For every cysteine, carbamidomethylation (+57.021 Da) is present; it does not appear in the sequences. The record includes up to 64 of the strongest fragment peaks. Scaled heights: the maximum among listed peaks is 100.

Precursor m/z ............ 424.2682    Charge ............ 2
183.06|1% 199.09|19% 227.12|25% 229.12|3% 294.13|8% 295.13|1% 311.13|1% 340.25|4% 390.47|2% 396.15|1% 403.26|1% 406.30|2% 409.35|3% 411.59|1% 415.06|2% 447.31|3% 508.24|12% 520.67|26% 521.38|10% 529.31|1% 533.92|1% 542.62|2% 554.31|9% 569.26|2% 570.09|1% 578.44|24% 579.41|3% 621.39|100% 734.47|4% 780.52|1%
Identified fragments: a2 at 199.09 | b2 at 227.12 | y2 at 294.13 | b3 at 340.25 | y3 at 409.35 | y4 at 508.24 | b5 at 554.31 | y5 at 621.39 | y6 at 734.47
Best candidate: LLLVDFK, 0.99
Share of listed intensity explained: 67%; Bonds covered: 5 of 6; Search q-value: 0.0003

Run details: Sample: Staphylococcus aureus subsp. aureus str. Newman. Peptides were produced with trypsin as the protease. Dissociation method: CID. Low-resolution MS/MS; allow 0.5 m/z on fragment masses.